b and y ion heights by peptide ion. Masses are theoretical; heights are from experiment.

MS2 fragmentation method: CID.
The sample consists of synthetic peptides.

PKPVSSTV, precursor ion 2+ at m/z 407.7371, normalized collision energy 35
717.414, 7 y7
697.388, 27 b7
596.340, 18 b6
589.319, 100 y6
509.308, 13 b5
492.266, 1 y5
422.276, 22 b4
393.198, 11 y4
349.198, 25 b7++
323.208, 2 b3
306.166, 5 y3
226.155, 58 b2
219.134, 21 y2
118.086, 3 y1

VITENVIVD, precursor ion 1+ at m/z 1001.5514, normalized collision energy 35
868.514, 100 b8
789.399, 13 y7
769.445, 72 b7
688.351, 3 y6
656.361, 56 b6
559.309, 3 y5
557.293, 6 b5
445.266, 4 y4
443.250, 2 b4
346.197, 3 y3
314.207, 3 b3

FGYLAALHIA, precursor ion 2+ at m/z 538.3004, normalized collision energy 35
986.546, 1 b9
928.525, 8 y9
873.462, 44 b8
871.504, 17 y8
736.403, 31 b7
708.440, 52 y7
623.319, 23 b6
595.356, 100 y6
552.282, 29 b5
524.319, 81 y5
493.777, 47 b9++
481.245, 42 b4
464.766, 2 y9++
453.282, 59 y4
437.235, 12 b8++
436.255, 19 y8++
368.160, 40 b3
340.198, 33 y3
205.097, 6 b2
203.139, 9 y2

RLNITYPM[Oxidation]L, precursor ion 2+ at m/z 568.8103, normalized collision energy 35
1005.519, 4 b8
867.428, 2 y7
858.483, 2 b7
761.430, 100 b6
640.301, 6 y5
598.367, 13 b5
539.253, 13 y4
503.263, 30 b8++
497.319, 9 b4
429.745, 4 b7++
384.235, 3 b3
381.219, 1 b6++
376.190, 91 y3
279.137, 2 y2
270.192, 1 b2

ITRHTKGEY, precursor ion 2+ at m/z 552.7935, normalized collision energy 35
991.496, 2 y8
923.506, 2 b8
890.448, 6 y7
794.463, 8 b7
737.442, 61 b6
734.347, 8 y6
609.347, 21 b5
597.288, 10 y5
508.299, 16 b4
496.240, 39 y4
462.257, 100 b8++
445.728, 8 y7++
397.735, 10 b7++
371.240, 11 b3
369.224, 31 b6++
368.145, 4 y3
367.677, 1 y6++
311.124, 1 y2
215.139, 2 b2
182.081, 7 y1

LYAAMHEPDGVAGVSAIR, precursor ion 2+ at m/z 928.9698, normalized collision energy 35
1682.821, 3 b17
1569.737, 1 b16
1509.748, 1 y15
1438.711, 5 y14
1411.667, 5 b14
1312.599, 1 b13
1307.670, 23 y13
1255.578, 3 b12
1184.541, 5 b11
1170.611, 32 y12
1085.472, 1 b10
1041.569, 100 y11
1028.451, 15 b9
944.516, 1 y10
913.424, 2 b8
872.428, 3 y17++
829.489, 31 y9
816.371, 52 b7
790.896, 10 y16++
772.468, 1 y8
755.378, 6 y15++
719.859, 4 y14++
687.328, 17 b6
673.399, 7 y7
654.339, 7 y13++
602.362, 5 y6
550.269, 2 b5
446.272, 3 y4

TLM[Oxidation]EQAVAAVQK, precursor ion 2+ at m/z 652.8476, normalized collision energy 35
1158.582, 8 b11
1090.556, 19 y10
1030.524, 20 b10
943.521, 35 y9
931.455, 20 b9
860.418, 23 b8
814.478, 21 y8
789.381, 26 b7
690.313, 16 b6
686.420, 39 y7
619.276, 14 b5
615.382, 39 y6
602.324, 9 y11++
545.782, 100 y10++
516.314, 69 y5
491.217, 8 b4
445.277, 51 y4
374.240, 29 y3
362.174, 6 b3
275.171, 13 y2
215.139, 3 b2

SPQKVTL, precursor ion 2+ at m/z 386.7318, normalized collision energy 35
685.424, 2 y6
641.362, 52 b6
588.372, 48 y5
540.314, 33 b5
460.313, 22 y4
441.246, 9 b4
343.216, 100 y6++
332.218, 2 y3
321.184, 23 b6++
313.151, 4 b3
294.689, 24 y5++
233.150, 32 y2
185.092, 18 b2
132.102, 19 y1

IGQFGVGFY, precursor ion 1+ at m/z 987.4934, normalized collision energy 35
874.409, 5 y8
817.388, 12 y7
806.420, 100 b8
689.329, 32 y6
659.351, 15 b7
602.330, 49 b6
542.261, 10 y5
503.261, 7 b5
485.239, 3 y4
446.240, 7 b4
386.171, 2 y3
329.150, 1 y2
299.171, 2 b3

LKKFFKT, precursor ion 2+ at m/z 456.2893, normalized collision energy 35
798.487, 2 y6
792.513, 4 b6
670.392, 27 y5
664.418, 5 b5
542.297, 6 y4
517.350, 2 b4
399.747, 7 y6++
396.760, 100 b6++
395.229, 3 y3
370.281, 2 b3
248.160, 2 y2
242.186, 9 b2

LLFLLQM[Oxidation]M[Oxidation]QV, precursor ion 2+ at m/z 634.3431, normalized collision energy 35
1150.600, 10 b9
1041.511, 5 y8
1022.541, 19 b8
894.442, 45 y7
875.506, 16 b7
781.358, 42 y6
728.471, 53 b6
668.274, 68 y5
600.412, 100 b5
540.216, 56 y4
487.328, 81 b4
393.180, 11 y3
374.244, 47 b3
246.145, 5 y2
227.175, 16 b2

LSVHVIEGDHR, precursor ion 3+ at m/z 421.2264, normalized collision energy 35
950.494, 3 b9
825.421, 8 y7
778.446, 6 b7
726.353, 14 y6
649.403, 10 b6
613.269, 34 y5
574.794, 100 y10++
544.280, 4 b10++
536.319, 19 b5
531.278, 63 y9++
484.226, 32 y4
481.744, 63 y8++
475.751, 8 b9++
437.251, 6 b4
427.205, 3 y3
413.214, 4 y7++
389.727, 14 b7++
363.680, 12 y6++
325.205, 4 b6++
312.178, 67 y2
307.138, 6 y5++
268.663, 1 b5++
242.617, 22 y4++
214.106, 2 y3++
201.123, 14 b2
175.119, 6 y1
156.593, 8 y2++